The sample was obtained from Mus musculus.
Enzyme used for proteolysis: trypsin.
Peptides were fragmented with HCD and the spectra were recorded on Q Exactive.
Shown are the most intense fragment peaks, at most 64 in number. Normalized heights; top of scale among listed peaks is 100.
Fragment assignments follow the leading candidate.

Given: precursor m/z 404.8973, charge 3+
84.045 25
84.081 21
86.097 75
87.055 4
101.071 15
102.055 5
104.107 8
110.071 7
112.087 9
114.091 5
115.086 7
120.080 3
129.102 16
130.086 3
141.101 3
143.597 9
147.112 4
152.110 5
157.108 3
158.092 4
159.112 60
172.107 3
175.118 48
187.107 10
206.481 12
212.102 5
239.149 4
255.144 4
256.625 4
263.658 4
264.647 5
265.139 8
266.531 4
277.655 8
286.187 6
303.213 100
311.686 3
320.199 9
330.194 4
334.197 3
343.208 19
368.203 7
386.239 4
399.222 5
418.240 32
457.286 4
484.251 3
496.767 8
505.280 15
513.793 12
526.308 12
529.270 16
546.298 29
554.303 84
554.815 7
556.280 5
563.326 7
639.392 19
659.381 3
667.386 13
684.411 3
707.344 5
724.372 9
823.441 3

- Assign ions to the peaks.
  175.12 is y1 +R, 303.21 is y2 +K, 152.11 is y2^2, 418.24 is y3 +D, 546.30 is y4 +Q, 659.38 is y5 +L, 330.19 is y5^2, 513.79 is y8^2 +RPN, 563.33 is y9^2 +V, 187.11 is b2 +SV, 343.21 is b3 +R, 172.11 is b3^2, 554.30 is b5 +PN, 277.66 is b5^2, 667.39 is b6 +L, 334.20 is b6^2, 157.11 is y1-H2O, 158.09 is y1-NH3, 286.19 is y2-NH3, 143.60 is y2-NH3^2, 529.27 is y4-NH3, 264.65 is y4-H2O^2, 265.14 is y4-NH3^2, 505.28 is y8-NH3^2, 554.82 is y9-NH3^2, 159.11 is a2, 526.31 is a5, 639.39 is a6, 399.22 is prec-NH3^3, 212.10 is int PN, 368.20 is int RPN, 84.05 is Q-NH3 immonium, 84.08 is K-NH3 immonium, 86.10 is L/I immonium, 87.06 is N immonium, 101.07 is Q immonium, 112.09 is R-NH3 immonium

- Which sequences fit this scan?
  SVRPNLQDKR
Confidence in the match: near certain, 99%
Next best: none in contention

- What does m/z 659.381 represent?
  Ion y5 is the peak at m/z 659.381: the last 5 residues (LQDKR), charge 1+.